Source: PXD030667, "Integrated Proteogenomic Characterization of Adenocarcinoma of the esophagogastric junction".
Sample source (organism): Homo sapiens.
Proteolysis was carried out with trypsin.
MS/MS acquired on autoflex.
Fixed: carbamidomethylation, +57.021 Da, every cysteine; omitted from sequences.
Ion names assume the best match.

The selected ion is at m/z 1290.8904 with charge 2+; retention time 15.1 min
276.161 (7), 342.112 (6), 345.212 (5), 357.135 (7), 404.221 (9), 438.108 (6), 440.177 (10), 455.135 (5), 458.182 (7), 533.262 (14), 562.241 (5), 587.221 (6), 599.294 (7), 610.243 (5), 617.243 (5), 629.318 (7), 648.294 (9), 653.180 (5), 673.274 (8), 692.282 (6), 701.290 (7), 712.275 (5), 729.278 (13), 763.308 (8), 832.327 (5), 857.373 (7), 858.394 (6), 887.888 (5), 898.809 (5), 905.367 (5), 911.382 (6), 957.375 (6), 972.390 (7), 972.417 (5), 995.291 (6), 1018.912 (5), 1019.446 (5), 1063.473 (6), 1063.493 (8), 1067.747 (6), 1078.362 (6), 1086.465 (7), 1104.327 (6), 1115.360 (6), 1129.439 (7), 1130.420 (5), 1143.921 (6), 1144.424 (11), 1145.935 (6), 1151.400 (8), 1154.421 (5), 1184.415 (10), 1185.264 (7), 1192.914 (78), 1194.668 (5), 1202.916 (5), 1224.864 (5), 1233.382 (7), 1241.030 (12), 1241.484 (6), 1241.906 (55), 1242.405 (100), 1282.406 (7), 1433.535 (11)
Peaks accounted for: 276.161: y2; 404.221: y3; 533.262: y4; 648.294: y5; 729.278: b6; 763.308: y6; 832.327: y7-H3PO4; 857.373: b7; 972.417: b8; 995.291: y15 2+; 1104.327: b18-H3PO4 2+; 1241.906: parent-H3PO4 2+; 1242.405: parent-H3PO4 2+ isotope; 1282.406: parent-NH3 2+
ID: GFEEEHKDS[Phospho]DDDS[Phospho]S[Phospho]DDEQEK (prob. 90%)
Theoretical neutral mass: 2579.7776 Da
Backbone bonds with an ion: 9 of 19
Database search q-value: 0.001
Protein: Splicing factor 3B subunit 2 (SF3B2, Q13435)
Species: Homo sapiens
Order not shown by the fragments: G1-E5, S9-S14, E19-K20